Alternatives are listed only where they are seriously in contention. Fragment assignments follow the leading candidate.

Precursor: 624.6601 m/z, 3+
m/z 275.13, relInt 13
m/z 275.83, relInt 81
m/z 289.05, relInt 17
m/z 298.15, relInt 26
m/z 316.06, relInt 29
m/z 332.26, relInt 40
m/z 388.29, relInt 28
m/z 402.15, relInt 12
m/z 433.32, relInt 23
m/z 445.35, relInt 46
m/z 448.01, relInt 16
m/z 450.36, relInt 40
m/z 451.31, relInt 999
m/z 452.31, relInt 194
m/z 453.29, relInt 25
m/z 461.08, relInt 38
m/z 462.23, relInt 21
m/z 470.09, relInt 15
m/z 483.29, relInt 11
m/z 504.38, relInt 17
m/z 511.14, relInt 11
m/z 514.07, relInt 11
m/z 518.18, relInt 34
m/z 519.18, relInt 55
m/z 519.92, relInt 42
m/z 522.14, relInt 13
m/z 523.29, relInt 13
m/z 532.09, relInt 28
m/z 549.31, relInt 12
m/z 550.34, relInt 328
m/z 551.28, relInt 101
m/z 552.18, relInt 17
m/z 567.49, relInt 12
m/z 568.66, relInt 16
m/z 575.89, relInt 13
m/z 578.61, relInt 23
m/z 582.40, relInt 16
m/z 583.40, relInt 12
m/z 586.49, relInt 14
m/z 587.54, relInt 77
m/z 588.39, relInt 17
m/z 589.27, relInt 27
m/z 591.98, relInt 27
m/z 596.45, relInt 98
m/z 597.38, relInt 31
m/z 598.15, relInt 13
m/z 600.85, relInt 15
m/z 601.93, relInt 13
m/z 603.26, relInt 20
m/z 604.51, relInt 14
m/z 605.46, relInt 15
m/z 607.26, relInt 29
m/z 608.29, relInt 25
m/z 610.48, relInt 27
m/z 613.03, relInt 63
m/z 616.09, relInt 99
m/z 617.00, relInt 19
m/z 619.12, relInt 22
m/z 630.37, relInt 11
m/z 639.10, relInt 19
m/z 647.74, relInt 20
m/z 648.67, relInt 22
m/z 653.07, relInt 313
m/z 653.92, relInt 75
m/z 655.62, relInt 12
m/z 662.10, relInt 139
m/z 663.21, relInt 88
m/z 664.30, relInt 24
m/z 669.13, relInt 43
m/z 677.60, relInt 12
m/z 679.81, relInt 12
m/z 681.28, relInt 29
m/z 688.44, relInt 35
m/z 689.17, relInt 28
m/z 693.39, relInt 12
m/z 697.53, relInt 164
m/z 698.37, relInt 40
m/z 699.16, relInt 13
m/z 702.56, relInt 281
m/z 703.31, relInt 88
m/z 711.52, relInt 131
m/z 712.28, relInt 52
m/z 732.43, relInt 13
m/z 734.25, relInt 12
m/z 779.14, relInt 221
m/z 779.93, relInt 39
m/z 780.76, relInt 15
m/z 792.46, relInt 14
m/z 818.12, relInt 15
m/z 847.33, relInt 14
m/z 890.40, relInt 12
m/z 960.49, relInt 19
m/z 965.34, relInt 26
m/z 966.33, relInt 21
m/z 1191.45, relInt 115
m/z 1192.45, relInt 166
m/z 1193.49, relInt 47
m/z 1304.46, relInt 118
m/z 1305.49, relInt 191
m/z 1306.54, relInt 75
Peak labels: 451.31 y1, 550.34 y2, 275.83 y2++, 332.26 y3++, 445.35 y5++, 587.54 y7++, 669.13 y8++, 697.53 y9++, 779.14 y10++, 316.06 b2, 662.10 b10++, 711.52 b11++, 433.32 y1-H2O, 298.15 b2-H2O, 461.08 b3-H2O, 518.18 b4-H2O, 681.28 b5-H2O, 965.34 b7-H2O, 1191.45 b9-H2O, 596.45 b9-H2O++, 1304.46 b10-H2O, 653.07 b10-H2O++, 702.56 b11-H2O++, 452.31 y1 M+1, 551.28 y2 M+1, 966.33 b7-H2O M+1
Peptide: EWYGYHFPELVK[TMTpro] - 0.99
Elemental formula: C86[13C]7H127N17[15N]2O22; Calculated monoisotopic mass: 1870.9579 Da; Matched intensity: 63%; Bonds covered: 8 of 11; Protein match: Nucleolar protein 56 (NOP56, O00567); Position in protein: 191-202; Precursor neutral mass: 1870.958 Da; Stretches of unproven order: E1-W2, H6-F7, P8-E9

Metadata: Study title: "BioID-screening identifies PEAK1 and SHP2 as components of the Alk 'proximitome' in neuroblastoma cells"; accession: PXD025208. Organism of origin: Homo sapiens. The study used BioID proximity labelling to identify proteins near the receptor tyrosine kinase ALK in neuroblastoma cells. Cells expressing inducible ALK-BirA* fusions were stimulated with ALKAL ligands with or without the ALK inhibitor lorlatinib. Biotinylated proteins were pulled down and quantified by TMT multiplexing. Peptides were produced with trypsin as the protease. The peptide ions were fragmented by CID; the mass spectrometer was Orbitrap Fusion Lumos. Fragments were measured at unit resolution, so match them within 0.5 m/z.